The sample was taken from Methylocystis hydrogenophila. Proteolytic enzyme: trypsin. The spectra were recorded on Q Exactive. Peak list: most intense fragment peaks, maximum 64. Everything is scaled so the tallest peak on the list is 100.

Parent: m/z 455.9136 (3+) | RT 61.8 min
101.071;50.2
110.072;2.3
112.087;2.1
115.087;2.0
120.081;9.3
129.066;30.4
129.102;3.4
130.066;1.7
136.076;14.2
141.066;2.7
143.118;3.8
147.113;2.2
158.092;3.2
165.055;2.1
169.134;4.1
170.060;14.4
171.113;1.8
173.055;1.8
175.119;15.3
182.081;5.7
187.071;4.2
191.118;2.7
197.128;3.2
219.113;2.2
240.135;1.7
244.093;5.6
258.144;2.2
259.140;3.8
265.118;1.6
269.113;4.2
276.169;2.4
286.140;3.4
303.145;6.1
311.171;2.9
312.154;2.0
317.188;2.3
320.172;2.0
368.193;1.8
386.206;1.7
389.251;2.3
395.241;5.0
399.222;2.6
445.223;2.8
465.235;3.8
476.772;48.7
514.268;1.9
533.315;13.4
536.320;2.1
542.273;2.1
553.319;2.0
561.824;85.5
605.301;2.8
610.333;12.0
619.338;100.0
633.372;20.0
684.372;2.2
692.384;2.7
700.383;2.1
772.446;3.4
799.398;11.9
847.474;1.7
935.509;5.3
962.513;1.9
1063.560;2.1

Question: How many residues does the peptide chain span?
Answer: It contains 12 residues.

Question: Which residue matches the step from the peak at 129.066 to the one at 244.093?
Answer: The two peaks differ by 115.027; this matches aspartate (D), residue mass 115.027.

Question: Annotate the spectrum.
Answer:
  175.12 y1
  276.17 y2
  389.25 y3
  536.32 y4
  633.37 y5
  317.19 y5^2+
  395.24 y6^2+
  476.77 y7^2+
  533.32 y8^2+
  561.82 y9^2+
  619.34 y10^2+
  129.07 b2
  244.09 b3
  158.09 y1-17
  259.14 y2-17
  772.45 y6-17
  935.51 y7-17
  610.33 y10-18^2+
  101.07 a2
  143.12 int. GL-28
  171.11 int. GL
  173.06 int. DG
  187.07 int. AD
  286.14 int. DGL
  320.17 int. YR
  112.09 imm R-17
  120.08 imm F
  136.08 imm Y

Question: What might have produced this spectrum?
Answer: GADGLYRPFLTR - 99%

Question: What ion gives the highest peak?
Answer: The ion at m/z 619.338 is y10^2+, corresponding to the last 10 residues (DGLYRPFLTR), charge 2+.

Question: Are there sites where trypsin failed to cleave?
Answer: Missed cleavages: none.

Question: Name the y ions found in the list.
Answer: y1, y2, y3, y4, y5, y6, y7, y8, y9 and y10.